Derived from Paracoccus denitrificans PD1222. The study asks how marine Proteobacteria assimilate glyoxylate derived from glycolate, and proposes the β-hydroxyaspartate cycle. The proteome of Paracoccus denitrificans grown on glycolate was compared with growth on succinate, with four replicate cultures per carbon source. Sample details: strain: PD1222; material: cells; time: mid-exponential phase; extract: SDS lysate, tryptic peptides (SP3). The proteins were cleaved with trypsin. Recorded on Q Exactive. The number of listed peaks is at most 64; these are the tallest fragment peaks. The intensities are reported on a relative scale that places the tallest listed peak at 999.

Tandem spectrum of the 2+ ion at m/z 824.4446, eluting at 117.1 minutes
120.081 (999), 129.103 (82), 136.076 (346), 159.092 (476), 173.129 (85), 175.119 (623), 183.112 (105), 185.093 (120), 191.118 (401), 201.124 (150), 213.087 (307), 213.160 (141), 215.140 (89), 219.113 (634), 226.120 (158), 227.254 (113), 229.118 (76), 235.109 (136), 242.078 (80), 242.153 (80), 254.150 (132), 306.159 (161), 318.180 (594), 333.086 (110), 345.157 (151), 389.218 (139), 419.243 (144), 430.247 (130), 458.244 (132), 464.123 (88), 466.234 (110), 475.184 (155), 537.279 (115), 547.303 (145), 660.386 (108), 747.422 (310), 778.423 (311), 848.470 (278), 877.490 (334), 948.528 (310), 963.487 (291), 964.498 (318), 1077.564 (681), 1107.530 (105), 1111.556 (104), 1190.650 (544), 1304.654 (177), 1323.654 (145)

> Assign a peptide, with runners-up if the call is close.
1) ISAWLEAVQIAGFSR | 99%

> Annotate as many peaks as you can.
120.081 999 immonium F
129.103 82 none
136.076 346 none
159.092 476 immonium W
173.129 85 a2
175.119 623 y1
183.112 105 b2-18
185.093 120 none
191.118 401 none
201.124 150 b2
213.087 307 none
213.160 141 none
215.140 89 none
219.113 634 none
226.120 158 none
227.254 113 none
229.118 76 none
235.109 136 internal-FS
242.078 80 none
242.153 80 internal-QI
254.150 132 b3-18
306.159 161 none
318.180 594 none
333.086 110 none
345.157 151 internal-SAW
389.218 139 none
419.243 144 none
430.247 130 y8-18^2
458.244 132 b4
464.123 88 none
466.234 110 none
475.184 155 none
537.279 115 y5
547.303 145 none
660.386 108 none
747.422 310 none
778.423 311 y7
848.470 278 none
877.490 334 y8
948.528 310 y9
963.487 291 none
964.498 318 none
1077.564 681 y10
1107.530 105 none
1111.556 104 none
1190.650 544 y11
1304.654 177 none
1323.654 145 none
Likely co-fragmented peptide: AFVAYMMGC[Carbamidomethyl]DPDFDTSLQIMR (3+), giving b2 219.113, y2 306.159, b3 318.180, b4 389.218, y3 419.243, y4 547.303, y5 660.386, y6 747.422, y7 848.470